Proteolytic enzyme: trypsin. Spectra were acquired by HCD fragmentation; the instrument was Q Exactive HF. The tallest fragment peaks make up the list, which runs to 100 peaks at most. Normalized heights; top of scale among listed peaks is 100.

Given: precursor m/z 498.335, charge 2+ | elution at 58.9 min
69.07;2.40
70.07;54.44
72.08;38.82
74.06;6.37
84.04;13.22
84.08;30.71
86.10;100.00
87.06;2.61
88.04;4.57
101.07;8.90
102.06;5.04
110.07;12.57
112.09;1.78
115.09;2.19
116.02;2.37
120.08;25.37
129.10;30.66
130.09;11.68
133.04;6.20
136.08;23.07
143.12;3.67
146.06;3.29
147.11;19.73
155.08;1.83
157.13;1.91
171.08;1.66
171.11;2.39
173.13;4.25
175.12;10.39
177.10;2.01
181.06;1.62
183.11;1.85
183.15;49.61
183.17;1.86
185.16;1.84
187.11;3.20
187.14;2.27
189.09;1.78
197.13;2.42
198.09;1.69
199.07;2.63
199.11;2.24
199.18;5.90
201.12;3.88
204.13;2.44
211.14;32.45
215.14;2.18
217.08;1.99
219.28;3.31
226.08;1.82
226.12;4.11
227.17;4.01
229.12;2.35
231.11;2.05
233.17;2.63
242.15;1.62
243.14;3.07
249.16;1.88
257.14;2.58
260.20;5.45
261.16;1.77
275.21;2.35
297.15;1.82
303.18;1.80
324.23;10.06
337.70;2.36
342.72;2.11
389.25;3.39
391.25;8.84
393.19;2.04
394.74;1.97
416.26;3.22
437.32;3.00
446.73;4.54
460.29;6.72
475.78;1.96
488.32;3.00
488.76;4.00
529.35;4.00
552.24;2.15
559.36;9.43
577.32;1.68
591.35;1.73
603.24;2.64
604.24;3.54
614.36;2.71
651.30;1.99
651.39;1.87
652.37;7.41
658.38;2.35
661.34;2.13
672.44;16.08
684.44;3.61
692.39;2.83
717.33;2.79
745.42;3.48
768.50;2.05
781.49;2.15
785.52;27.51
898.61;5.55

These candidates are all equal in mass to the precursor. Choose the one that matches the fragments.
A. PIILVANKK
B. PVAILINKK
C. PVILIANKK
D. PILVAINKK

Answer: A

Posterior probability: 0.99
Ions assigned: Imm-P = 70.07, Imm-V = 72.08, Imm-K-NH3 = 84.08, Imm-L/I = 86.10, Imm-N = 87.06, y1-H2O = 129.10, y1-NH3 = 130.09, int VA-CO = 143.12, y1 = 147.11, int VA = 171.11, a2 = 183.15, int II-CO = 199.18, b2 = 211.14, int II = 227.17, int NK = 243.14, y2 = 275.21, b3 = 324.23, y3 = 389.25, b4 = 437.32, y4 = 460.29, y5 = 559.36, y6 = 672.44, y7-NH3 = 768.50, y7 = 785.52, y8 = 898.61